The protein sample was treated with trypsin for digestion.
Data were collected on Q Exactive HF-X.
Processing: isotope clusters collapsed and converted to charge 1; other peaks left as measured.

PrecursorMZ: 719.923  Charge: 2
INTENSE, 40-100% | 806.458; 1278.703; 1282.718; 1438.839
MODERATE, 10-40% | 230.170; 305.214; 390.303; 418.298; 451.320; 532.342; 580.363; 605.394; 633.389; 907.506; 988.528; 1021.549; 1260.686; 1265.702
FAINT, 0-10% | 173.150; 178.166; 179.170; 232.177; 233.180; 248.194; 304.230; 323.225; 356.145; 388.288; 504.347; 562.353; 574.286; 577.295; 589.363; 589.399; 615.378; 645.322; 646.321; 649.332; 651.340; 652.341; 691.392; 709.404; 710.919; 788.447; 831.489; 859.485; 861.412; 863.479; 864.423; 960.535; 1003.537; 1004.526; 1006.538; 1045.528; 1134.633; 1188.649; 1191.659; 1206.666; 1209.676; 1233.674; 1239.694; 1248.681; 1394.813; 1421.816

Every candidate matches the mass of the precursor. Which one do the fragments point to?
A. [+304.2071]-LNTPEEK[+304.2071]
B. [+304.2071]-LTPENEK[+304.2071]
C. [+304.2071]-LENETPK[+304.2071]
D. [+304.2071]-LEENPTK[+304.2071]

Answer: A

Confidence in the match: confident, 99%
Peak assignments: {"305.21": "intact tag", "356.15": "int. PEE", "390.30": "a1", "418.30": "b1", "451.32": "y1", "504.35": "a2", "532.34": "b2", "562.35": "y2-H2O", "580.36": "y2", "605.39": "a3", "615.38": "b3-H2O", "633.39": "b3", "691.39": "y3-H2O", "709.40": "y3", "710.92": "precursor-H2O++", "788.45": "y4-H2O", "806.46": "y4", "831.49": "a5", "859.49": "b5", "907.51": "y5", "960.54": "a6", "988.53": "b6", "1003.54": "y6-H2O", "1004.53": "y6-NH3", "1021.55": "y6", "1438.84": "precursor"}